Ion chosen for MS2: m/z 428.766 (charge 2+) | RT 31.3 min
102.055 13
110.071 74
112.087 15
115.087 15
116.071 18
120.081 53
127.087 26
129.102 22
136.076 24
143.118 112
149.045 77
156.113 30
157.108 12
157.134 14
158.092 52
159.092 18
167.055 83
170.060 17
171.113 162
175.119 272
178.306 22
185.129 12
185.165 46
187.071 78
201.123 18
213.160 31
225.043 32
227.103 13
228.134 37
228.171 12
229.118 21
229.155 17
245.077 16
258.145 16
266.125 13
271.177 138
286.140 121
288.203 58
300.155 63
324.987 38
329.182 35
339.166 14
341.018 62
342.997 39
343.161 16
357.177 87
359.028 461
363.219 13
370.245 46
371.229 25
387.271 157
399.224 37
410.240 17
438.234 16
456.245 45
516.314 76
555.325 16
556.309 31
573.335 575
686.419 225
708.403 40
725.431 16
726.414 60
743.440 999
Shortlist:
1. IGLGEVIR (confidence 50%)
2. IGIGEVIR (confidence 50%)
These differ only by I and L, which have the same mass.
Assigned peaks under the best match: 102.055 -> Imm-E, 112.087 -> Imm-R-NH3, 143.118 -> a2, 157.108 -> y1-H2O, 158.092 -> y1-NH3, 171.113 -> b2, 175.119 -> y1, 185.165 -> internal VI-CO, 187.071 -> internal GE, 201.123 -> internal EV-CO, 213.160 -> internal VI, 228.134 -> internal GLG, 229.118 -> internal EV, 271.177 -> y2-NH3, 286.140 -> internal GEV, 288.203 -> y2, 300.155 -> internal LGE, 357.177 -> internal GLGE, 363.219 -> y7-H2O^2, 370.245 -> y3-NH3, 387.271 -> y3, 399.224 -> internal LGEV, 516.314 -> y4, 555.325 -> y5-H2O, 556.309 -> y5-NH3, 573.335 -> y5, 686.419 -> y6, 725.431 -> y7-H2O, 726.414 -> y7-NH3, 743.440 -> y7

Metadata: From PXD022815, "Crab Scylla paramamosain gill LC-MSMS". The analysed material came from Scylla paramamosain. The peptides come from proteins digested with trypsin. Acquisition: HCD on Orbitrap Fusion Lumos.